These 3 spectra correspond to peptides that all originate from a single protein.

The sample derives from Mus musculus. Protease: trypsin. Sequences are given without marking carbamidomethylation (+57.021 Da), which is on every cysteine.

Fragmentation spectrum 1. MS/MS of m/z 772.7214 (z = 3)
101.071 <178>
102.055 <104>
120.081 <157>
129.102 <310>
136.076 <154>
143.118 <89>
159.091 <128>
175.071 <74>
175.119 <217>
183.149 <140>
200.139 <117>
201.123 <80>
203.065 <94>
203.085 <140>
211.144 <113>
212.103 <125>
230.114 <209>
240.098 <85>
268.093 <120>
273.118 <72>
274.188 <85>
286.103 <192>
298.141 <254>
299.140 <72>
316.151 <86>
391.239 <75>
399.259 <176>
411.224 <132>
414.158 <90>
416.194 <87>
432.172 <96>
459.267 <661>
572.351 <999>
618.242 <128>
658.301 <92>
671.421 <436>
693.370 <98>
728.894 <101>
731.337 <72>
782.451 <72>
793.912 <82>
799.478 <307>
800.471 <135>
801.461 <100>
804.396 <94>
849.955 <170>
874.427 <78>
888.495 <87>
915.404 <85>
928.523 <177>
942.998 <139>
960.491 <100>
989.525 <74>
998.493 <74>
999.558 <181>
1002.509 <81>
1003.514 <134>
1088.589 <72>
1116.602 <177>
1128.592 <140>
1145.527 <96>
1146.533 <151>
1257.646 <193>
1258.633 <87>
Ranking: {"DSTQWLEAKEEAEQVIGQVR": "99%"}
Ions assigned:
m/z 101.071: immonium Q
m/z 102.055: immonium E
m/z 159.091: immonium W
m/z 175.071: a2
m/z 175.119: y1
m/z 200.139: int(AK)
m/z 203.065: b2
m/z 212.103: int(TQ-H2O)
m/z 230.114: int(TQ)
m/z 274.188: y2
m/z 286.103: b3-H2O
m/z 414.158: b4-H2O
m/z 416.194: int(TQW)
m/z 432.172: b4
m/z 459.267: y4
m/z 572.351: y5
m/z 671.421: y6
m/z 693.370: y12++
m/z 728.894: y13++
m/z 731.337: b6
m/z 782.451: y7-NH3
m/z 799.478: y7
m/z 849.955: y15++
m/z 928.523: y8
m/z 942.998: y16++
m/z 999.558: y9
m/z 1128.592: y10
m/z 1257.646: y11

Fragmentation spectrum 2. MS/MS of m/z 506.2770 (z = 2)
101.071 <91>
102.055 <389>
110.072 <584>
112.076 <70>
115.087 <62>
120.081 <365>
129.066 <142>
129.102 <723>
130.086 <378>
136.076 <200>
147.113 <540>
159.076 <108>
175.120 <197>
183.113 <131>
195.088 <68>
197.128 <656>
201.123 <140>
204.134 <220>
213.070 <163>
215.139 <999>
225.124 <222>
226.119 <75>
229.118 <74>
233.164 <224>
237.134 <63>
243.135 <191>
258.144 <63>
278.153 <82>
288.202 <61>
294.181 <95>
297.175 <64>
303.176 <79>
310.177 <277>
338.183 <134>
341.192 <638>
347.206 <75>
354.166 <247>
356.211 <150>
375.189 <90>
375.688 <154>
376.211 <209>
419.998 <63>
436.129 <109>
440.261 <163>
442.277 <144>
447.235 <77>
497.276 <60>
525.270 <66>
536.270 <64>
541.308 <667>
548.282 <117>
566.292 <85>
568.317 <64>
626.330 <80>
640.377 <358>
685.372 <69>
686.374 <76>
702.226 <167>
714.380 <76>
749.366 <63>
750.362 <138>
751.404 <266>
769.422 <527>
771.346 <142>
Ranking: {"EIEVTVHGK": "99%"}
Ions assigned:
m/z 102.055: a1
m/z 110.072: immonium H
m/z 129.102: y1-H2O
m/z 130.086: y1-NH3
m/z 147.113: y1
m/z 183.113: int(VT-H2O)
m/z 195.088: int(HG)
m/z 201.123: int(VT)
m/z 204.134: y2
m/z 215.139: a2
m/z 225.124: b2-H2O
m/z 229.118: int(EV)
m/z 237.134: int(VH)
m/z 243.135: b2
m/z 338.183: int(TVH)
m/z 341.192: y3
m/z 354.166: b3-H2O
m/z 376.211: y7-H2O++
m/z 440.261: y4
m/z 497.276: p-H2O++
m/z 541.308: y5
m/z 640.377: y6
m/z 751.404: y7-H2O
m/z 769.422: y7

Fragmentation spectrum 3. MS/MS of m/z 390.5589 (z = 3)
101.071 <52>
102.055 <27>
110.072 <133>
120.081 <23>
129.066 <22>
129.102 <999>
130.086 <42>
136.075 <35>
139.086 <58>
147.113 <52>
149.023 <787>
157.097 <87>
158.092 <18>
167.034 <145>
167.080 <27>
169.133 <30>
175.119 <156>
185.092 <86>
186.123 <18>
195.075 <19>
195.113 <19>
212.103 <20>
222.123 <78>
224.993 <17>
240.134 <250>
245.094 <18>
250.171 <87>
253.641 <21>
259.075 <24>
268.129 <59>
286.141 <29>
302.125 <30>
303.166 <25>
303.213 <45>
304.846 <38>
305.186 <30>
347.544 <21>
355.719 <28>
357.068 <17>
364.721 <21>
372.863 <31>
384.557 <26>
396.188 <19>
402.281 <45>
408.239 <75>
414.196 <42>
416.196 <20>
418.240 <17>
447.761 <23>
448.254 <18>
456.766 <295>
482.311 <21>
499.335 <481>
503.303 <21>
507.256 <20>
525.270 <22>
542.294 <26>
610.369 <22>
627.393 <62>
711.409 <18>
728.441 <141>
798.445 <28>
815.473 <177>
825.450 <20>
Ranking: {"EKPSTQPVKR": "99%"}
Ions assigned:
m/z 101.071: immonium Q
m/z 102.055: a1
m/z 158.092: y1-NH3
m/z 175.119: y1
m/z 240.134: b2-H2O
m/z 250.171: y4++
m/z 268.129: int(PST-H2O)
m/z 286.141: int(PST)
m/z 303.213: y2
m/z 304.846: y8+++
m/z 347.544: y9+++
m/z 355.719: y6-H2O++
m/z 364.721: y6++
m/z 384.557: p-H2O+++
m/z 402.281: y3
m/z 408.239: y7++
m/z 414.196: int(PSTQ)
m/z 447.761: y8-H2O++
m/z 448.254: y8-NH3++
m/z 456.766: y8++
m/z 482.311: y4-NH3
m/z 499.335: y4
m/z 525.270: b5-H2O
m/z 610.369: y5-NH3
m/z 627.393: y5
m/z 711.409: y6-NH3
m/z 728.441: y6
m/z 798.445: y7-NH3
m/z 815.473: y7

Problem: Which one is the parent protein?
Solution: Dystrophin (Dmd, P11531).